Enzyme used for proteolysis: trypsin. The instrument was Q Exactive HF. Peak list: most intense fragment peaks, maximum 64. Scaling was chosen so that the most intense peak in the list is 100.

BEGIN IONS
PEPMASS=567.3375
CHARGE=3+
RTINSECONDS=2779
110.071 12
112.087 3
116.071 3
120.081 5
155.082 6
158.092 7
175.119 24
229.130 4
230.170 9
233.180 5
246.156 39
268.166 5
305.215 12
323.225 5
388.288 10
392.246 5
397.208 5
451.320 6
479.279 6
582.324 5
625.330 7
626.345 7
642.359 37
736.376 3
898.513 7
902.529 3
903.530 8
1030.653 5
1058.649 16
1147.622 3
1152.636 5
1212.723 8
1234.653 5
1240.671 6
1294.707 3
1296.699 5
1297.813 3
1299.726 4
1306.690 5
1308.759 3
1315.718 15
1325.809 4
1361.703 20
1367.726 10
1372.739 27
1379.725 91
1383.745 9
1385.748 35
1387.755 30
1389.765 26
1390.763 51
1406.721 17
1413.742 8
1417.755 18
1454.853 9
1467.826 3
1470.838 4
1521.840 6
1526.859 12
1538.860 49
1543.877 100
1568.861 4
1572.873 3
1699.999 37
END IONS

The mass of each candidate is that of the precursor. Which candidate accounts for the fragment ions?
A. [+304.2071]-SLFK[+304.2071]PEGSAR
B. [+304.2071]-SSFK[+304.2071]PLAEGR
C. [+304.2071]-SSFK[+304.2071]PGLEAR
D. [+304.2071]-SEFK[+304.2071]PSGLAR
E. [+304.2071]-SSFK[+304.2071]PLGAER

C, sequence [+304.2071]-SSFK[+304.2071]PGLEAR. The matched b and y ions number 5 for A, 7 for B, 11 for C, 5 for D and 8 for E.

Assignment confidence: almost certain, 99%
What each peak is: 175.119 [y(1)] | 246.156 [y(2)] | 642.359 [y(6)] | 1308.759 [y(9)] | 392.246 [b(1)] | 479.279 [b(2)] | 626.345 [b(3)] | 1058.649 [b(4)] | 1212.723 [b(6)] | 1325.809 [b(7)] | 1454.853 [b(8)] | 158.092 [y(1)-NH3] | 229.130 [y(2)-NH3] | 625.330 [y(6)-NH3] | 1030.653 [a(4)] | 1297.813 [a(7)] | 1699.999 [precursor] | 112.087 [imm(R-NH3)] | 120.081 [imm(F)] | 305.215 [intact tag]